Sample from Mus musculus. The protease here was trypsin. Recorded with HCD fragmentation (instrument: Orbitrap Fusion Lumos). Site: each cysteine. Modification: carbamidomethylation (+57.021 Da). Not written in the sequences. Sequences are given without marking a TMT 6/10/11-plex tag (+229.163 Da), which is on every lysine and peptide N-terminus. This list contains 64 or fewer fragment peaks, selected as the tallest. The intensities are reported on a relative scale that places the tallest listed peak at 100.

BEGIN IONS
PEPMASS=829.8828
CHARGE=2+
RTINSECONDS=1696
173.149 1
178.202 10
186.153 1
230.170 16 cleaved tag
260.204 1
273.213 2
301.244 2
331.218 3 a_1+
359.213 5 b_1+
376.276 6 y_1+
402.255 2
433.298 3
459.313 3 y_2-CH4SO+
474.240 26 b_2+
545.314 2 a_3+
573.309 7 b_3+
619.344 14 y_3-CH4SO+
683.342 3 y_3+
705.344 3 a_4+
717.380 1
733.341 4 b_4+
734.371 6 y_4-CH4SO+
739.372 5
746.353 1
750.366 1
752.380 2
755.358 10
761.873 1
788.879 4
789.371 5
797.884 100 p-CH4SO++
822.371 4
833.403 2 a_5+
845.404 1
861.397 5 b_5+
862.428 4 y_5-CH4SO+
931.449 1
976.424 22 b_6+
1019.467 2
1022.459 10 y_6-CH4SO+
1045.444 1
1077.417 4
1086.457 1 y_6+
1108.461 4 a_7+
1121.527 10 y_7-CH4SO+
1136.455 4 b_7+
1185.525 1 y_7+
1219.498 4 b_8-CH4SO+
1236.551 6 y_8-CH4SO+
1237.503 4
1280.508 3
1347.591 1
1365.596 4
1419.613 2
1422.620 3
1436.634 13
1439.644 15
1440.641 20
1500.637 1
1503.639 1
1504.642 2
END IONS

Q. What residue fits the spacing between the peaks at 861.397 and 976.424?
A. Gap: 115.027 | Match: aspartate (D) | Residue mass: 115.027

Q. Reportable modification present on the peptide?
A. Yes, the peptide has oxidation on M8.

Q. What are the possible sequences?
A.
  EDVCQDCM[+15.9949]K: 0.99

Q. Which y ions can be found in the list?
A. y1, y3, y6 and y7.